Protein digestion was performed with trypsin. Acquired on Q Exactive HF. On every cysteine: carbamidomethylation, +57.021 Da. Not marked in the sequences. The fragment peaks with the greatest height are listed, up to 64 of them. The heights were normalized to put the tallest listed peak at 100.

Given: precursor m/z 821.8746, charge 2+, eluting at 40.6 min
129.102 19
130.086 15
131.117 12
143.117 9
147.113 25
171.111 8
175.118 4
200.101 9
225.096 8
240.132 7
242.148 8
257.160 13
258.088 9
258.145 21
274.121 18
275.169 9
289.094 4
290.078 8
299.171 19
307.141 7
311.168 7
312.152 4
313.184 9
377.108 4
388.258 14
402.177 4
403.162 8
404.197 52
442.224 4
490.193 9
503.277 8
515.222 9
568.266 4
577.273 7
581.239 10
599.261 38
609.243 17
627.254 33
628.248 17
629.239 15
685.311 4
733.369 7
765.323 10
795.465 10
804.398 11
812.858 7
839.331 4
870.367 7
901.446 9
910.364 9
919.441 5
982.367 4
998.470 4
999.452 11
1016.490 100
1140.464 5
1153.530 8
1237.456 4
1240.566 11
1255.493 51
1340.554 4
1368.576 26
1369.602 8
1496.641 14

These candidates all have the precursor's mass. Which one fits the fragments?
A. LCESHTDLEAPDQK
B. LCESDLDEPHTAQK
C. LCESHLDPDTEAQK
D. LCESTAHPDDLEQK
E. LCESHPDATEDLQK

LCESHPDATEDLQK, candidate E. In terms of matched b and y ions, the counts are 15 for A, 13 for B, 15 for C, 13 for D and 25 for E.

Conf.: 0.99
Identified fragments:
y_1-H2O: 129.102
y_1-NH3: 130.086
y_1: 147.113
internal-SH: 225.096
internal-LQ: 242.148
y_2-H2O: 257.160
y_2-NH3: 258.145
b_2: 274.121
y_2: 275.169
internal-CE: 290.078
internal-CES: 377.108
y_3: 388.258
b_3: 403.162
b_4: 490.193
y_4: 503.277
y_10-H2O^2: 568.266
y_10^2: 577.273
a_5: 599.261
b_5-H2O: 609.243
b_5: 627.254
b_11^2: 628.248
internal-PDATED: 629.239
y_12^2: 685.311
y_6: 733.369
y_13^2: 765.323
y_7: 804.398
prec-H2O^2: 812.858
b_7: 839.331
b_8: 910.364
y_8: 919.441
y_9-H2O: 998.470
y_9-NH3: 999.452
y_9: 1016.490
b_10: 1140.464
y_10: 1153.530
b_11-H2O: 1237.456
y_11: 1240.566
b_11: 1255.493
b_12: 1368.576
y_12: 1369.602
b_13: 1496.641